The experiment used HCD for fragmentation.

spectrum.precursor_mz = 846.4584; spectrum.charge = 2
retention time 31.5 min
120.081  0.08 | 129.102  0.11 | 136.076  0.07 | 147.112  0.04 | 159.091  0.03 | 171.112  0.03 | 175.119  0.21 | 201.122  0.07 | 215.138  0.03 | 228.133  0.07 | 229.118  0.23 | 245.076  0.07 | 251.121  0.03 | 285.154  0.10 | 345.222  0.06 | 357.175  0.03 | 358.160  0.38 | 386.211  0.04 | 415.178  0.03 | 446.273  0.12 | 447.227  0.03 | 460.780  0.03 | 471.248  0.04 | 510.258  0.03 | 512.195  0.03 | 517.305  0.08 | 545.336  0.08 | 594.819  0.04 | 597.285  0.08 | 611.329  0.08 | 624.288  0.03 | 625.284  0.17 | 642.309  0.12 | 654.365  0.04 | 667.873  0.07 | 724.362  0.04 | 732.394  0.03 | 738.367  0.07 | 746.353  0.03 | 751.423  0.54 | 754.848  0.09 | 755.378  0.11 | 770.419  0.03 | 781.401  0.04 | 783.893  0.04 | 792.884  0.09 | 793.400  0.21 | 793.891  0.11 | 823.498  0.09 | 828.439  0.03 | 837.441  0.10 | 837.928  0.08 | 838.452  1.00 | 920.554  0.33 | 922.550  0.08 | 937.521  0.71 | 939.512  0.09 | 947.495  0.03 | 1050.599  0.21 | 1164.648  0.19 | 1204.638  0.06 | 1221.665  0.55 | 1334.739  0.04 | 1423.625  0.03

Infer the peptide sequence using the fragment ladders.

At charge 2+, a precursor m/z of 846.4584 gives a neutral mass of 1690.902 Da.

We read the y series from the C-terminus, starting from water plus a proton (19.018):
y1 175.119: +156.101 = R
y3 345.222: +170.103 = a gap (could be A + V, or G + L/I, in either order)
y4 446.273: +101.051 = T
y5 517.305: +71.032 = A
y6 654.365: +137.060 = H
y7 751.423: +97.058 = P
y8 838.452: +87.029 = S
y9 937.521: +99.069 = V
y10 1050.599: +113.078 = L/I
y11 1164.648: +114.049 = N
y12 1221.665: +57.017 = G
y13 1334.739: +113.074 = L/I
Gap from the last y ion to MH+: 357.17 = a gap (residues unknown)

b ions in order from the N-terminus, measured from a proton (1.007):
b2 229.118: +228.111 = a gap (could be D + L/I, or E + V, or M + P, in either order)
b3 358.160: +129.042 = E
b4 471.248: +113.088 = L/I
b6 642.309: +171.061 = a gap (could be G + N, in either order)

Partial sequence: (228.111 Da)ELGNLVSPHAT(170.103 Da)R. Read L as L or I.

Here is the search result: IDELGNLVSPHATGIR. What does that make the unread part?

ID accounts for the 228.111 gap (calc. 228.111).
GI accounts for the 170.103 gap (calc. 170.106).
Total: 1690.900 Da calculated, 1690.902 Da from the precursor.

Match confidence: near certain
Ions assigned: {"internal LG": 171.112, "y1": 175.119, "a2": 201.122, "internal NL": 228.133, "b2": 229.118, "internal DE": 245.076, "internal LGN": 285.154, "y3": 345.222, "b3": 358.160, "internal DELG": 415.178, "y4": 446.273, "b4": 471.248, "b5-H2O": 510.258, "y5": 517.305, "y12 2+": 611.329, "b6-H2O": 624.288, "b6-NH3": 625.284, "b6": 642.309, "y6": 654.365, "y13 2+": 667.873, "y14 2+": 732.394, "b7-NH3": 738.367, "y7": 751.423, "y15-NH3 2+": 781.401, "parent-H2O 2+": 837.441, "parent-NH3 2+": 837.928, "y8": 838.452, "y9": 937.521, "y10": 1050.599, "y11": 1164.648, "y12-NH3": 1204.638, "y12": 1221.665, "y13": 1334.739}